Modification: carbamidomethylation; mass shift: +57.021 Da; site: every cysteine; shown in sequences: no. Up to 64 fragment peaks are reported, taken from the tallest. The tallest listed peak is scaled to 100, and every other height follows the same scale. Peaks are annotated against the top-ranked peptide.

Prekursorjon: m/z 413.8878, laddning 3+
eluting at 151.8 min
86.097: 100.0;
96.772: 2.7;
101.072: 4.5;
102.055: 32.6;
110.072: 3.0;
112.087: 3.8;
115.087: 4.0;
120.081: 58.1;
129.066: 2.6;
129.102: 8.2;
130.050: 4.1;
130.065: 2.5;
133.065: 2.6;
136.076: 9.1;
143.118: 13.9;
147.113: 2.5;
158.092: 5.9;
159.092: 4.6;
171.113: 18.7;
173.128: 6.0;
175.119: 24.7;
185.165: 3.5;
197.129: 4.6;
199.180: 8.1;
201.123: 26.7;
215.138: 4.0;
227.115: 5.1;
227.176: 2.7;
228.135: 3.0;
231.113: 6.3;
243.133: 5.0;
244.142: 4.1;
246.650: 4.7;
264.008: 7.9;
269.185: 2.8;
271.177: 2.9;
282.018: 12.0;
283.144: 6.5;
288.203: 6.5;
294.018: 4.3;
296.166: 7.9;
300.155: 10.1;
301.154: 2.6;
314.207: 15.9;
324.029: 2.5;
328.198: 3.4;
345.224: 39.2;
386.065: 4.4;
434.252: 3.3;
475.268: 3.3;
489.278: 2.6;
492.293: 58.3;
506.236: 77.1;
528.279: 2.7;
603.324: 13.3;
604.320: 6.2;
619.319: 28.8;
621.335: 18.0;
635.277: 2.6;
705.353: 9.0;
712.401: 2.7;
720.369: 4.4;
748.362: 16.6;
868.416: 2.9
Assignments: 175.119 y1 +R | 288.203 y2 +L | 345.224 y3 +G | 492.293 y4 +F | 246.650 y4²⁺ | 621.335 y5 +E | 244.142 b2 +SR | 506.236 b4 +FD | 619.319 b5 +I | 748.362 b6 +E | 158.092 y1-NH3 | 271.177 y2-NH3 | 328.198 y3-NH3 | 475.268 y4-NH3 | 603.324 y5-H2O | 227.115 b2-NH3 | 301.154 b5-H2O²⁺ | 720.369 a6 | 143.118 int(GL-CO) | 171.113 int(GL) | 215.138 int(IE-CO) | 243.133 int(IE) | 86.097 imm(L/I) | 102.055 imm(E) | 112.087 imm(R-NH3) | 120.081 imm(F)
Sequences that fit:
1. SRFDIEFGLR (0.99)
Mods: none | Chemical formula: C56H86N16O16 | Intensity explained: 72% | Cleavages seen: 7 of 9 | Measured neutral mass: 1238.642 Da

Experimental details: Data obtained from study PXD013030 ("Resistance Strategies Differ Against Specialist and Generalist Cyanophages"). Sample conditions: organism: Synechococcus; treatment: cyanophage infection. enzyme=trypsin. Note that the data were acquired on Q Exactive with HCD fragmentation.